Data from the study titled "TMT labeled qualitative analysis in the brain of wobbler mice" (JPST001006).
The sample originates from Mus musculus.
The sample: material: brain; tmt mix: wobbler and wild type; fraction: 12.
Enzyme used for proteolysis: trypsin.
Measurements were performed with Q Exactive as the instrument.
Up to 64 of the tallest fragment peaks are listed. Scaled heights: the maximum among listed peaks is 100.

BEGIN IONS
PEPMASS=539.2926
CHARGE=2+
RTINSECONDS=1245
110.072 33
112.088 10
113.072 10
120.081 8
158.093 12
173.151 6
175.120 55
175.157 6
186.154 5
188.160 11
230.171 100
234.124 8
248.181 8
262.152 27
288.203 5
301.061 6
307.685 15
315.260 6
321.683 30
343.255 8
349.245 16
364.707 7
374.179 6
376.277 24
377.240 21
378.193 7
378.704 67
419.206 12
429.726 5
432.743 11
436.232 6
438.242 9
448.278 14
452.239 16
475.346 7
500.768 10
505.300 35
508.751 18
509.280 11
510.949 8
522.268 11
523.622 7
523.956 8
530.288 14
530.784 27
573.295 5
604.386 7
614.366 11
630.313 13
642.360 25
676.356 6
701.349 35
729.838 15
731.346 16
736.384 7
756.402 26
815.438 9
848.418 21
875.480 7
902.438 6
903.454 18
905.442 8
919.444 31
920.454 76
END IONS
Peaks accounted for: [(175.120, "y1"), (436.232, "y3"), (573.295, "y4"), (630.313, "y5"), (701.349, "y6"), (377.240, "b1"), (448.278, "b2"), (505.300, "b3"), (642.360, "b4"), (321.683, "b4++"), (756.402, "b5"), (378.704, "b5++"), (452.239, "b6++"), (158.093, "y1-NH3"), (419.206, "y3-NH3"), (349.245, "a1"), (614.366, "a4"), (530.288, "precursor-H2O++"), (530.784, "precursor-NH3++"), (110.072, "imm. H"), (112.088, "imm. R-NH3"), (120.081, "imm. F"), (230.171, "intact tag")]
Rank 1: [TMT6plex]-FAGHNFR
Match confidence: 99%
Other candidates: nothing close
Theoretical neutral mass: 1076.5719 Da; Matched intensity: 54%; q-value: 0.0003; Organism: Mus musculus; Observed mass: 1076.571 Da; Residues the ladder does not order: none